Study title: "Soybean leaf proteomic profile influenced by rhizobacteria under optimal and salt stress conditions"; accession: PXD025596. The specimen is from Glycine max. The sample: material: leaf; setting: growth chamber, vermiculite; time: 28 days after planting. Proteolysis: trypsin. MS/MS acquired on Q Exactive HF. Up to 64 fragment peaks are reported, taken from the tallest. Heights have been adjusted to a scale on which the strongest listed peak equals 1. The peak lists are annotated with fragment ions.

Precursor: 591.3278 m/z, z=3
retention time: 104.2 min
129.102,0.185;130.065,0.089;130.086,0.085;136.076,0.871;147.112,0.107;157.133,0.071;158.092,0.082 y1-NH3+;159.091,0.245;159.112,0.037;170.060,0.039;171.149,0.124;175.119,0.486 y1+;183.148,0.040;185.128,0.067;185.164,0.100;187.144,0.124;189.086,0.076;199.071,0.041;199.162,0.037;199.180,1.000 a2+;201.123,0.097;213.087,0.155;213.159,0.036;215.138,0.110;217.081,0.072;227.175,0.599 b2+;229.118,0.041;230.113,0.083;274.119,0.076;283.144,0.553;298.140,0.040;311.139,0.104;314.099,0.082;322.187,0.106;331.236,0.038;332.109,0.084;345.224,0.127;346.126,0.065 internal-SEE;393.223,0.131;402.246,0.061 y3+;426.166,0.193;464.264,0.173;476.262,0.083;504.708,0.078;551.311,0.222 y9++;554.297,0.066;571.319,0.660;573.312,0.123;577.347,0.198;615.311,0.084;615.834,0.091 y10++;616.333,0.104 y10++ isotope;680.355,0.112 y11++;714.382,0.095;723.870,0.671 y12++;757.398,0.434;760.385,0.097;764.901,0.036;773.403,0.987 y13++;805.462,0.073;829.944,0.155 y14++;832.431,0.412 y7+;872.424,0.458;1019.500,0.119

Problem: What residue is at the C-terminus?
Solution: Arginine, written R.

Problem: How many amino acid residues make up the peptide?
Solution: A total of 15 residues.

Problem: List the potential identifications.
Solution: LLVSEELRPFGENLR
Conf.: 99%
Further peaks fit a co-eluting peptide: YFDWPEGLR (2+), giving b2+ 311.139, y3+ 345.224, b3+ 426.166, y5+ 571.319, y6+ 757.398, y7+ 872.424, y8+ 1019.500